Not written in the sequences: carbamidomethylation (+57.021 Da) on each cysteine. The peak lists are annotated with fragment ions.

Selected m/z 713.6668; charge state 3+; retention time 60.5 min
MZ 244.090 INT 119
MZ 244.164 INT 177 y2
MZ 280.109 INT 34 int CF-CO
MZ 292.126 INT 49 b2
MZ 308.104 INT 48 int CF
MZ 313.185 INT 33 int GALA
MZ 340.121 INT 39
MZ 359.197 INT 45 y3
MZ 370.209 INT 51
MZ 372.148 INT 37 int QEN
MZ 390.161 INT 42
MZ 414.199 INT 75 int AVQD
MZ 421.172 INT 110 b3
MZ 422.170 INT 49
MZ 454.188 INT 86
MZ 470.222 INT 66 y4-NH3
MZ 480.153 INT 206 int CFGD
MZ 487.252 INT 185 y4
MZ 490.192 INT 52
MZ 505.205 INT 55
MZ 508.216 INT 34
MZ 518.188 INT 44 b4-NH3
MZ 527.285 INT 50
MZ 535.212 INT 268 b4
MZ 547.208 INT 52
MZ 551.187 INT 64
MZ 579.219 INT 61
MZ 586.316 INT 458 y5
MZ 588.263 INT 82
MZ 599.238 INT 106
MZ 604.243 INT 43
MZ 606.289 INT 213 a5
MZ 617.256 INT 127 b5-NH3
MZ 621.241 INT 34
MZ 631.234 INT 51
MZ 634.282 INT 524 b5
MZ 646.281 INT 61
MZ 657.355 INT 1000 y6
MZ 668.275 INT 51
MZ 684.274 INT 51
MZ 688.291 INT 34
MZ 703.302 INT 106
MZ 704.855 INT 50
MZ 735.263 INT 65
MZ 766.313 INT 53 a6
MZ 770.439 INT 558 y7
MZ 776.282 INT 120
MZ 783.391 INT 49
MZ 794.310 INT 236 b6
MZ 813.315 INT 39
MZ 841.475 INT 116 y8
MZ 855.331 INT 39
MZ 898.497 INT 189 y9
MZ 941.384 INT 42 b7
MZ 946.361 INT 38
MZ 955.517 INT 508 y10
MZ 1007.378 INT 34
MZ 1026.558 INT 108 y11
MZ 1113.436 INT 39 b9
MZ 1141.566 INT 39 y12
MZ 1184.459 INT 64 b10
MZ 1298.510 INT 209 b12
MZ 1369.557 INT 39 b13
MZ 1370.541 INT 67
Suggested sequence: YQENVCFGDAGGALAVQDPK, near certain
Modifications: only the fixed ones
Matched intensity: 76%
Bonds covered: 17 of 19
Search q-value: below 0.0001
Order not fixed by the main ion series: Y1-Q2, P19-K20

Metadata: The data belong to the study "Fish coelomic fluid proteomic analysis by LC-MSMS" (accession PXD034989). Digestion was done with trypsin. Acquisition was done on timsTOF Pro.